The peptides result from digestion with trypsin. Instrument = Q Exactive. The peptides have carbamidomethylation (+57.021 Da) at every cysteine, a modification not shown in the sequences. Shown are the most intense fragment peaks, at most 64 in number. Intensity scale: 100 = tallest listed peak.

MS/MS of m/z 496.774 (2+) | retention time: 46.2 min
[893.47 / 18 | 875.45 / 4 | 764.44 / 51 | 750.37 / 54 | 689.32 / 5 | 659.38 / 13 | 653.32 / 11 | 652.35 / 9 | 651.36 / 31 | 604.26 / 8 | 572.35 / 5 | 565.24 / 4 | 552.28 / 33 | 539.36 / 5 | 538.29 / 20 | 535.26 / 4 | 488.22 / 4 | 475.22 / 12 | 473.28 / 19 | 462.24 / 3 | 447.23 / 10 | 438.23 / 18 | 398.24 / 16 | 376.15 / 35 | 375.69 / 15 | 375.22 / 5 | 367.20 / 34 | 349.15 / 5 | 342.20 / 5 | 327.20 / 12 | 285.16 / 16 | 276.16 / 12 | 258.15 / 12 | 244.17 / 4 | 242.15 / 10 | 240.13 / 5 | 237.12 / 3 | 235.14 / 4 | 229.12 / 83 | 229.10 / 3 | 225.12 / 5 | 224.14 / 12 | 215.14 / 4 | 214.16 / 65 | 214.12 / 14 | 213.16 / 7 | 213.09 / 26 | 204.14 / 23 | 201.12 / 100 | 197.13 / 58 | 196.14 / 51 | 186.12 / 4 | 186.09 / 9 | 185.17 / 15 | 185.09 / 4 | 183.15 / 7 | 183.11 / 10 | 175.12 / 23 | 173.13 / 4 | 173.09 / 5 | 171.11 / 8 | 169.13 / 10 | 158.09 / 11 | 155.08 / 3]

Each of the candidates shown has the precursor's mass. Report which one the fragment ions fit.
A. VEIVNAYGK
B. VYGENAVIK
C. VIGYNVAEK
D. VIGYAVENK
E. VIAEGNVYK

A, VEIVNAYGK. b and y ions that find a matching peak: 9 for A, 1 for B, 3 for C, 2 for D and 2 for E.

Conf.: very high
Annotation: 204.14: y(2) | 367.20: y(3) | 438.23: y(4) | 552.28: y(5) | 651.36: y(6) | 764.44: y(7) | 893.47: y(8) | 229.12: b(2) | 342.20: b(3) | 186.12: y(2)-H2O | 535.26: y(5)-NH3 | 875.45: y(8)-H2O | 538.29: b(5)-NH3 | 201.12: a(2) | 285.16: int VNA | 327.20: int IVN | 349.15: int NAY | 398.24: int IVNA